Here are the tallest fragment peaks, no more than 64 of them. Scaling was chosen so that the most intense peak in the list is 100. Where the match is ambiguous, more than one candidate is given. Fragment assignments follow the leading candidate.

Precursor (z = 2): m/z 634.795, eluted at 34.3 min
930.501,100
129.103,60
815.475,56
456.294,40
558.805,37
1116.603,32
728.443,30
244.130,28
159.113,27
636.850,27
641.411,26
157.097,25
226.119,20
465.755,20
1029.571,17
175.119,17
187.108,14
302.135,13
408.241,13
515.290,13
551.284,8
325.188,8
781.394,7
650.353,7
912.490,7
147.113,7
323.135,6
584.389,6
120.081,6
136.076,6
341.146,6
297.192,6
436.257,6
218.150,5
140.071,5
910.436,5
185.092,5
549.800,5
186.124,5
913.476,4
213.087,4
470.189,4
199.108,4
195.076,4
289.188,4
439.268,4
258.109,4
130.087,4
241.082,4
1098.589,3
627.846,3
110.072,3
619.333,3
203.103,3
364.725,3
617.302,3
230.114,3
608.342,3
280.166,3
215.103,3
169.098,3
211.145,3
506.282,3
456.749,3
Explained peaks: {"147.113": "y1", "218.150": "y2", "289.188": "y3", "436.257": "y4", "551.284": "y5", "650.353": "y6", "781.394": "y7", "910.436": "y8", "129.103": "y1-H2O", "130.087": "y1-NH3", "213.087": "b2-H2O", "341.146": "b3-H2O", "470.189": "b4-H2O", "203.103": "a2", "120.081": "immonium F"}
Top candidate: ETQEMVDFAAK
ID confidence: 0.90
Mods: none; Elemental formula: C54H85N13O20S; Intensity explained: 17%; Residues whose order the peaks leave open: E1-Q3

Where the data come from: Protein digestion was performed with trypsin. MS2 fragmentation method: HCD.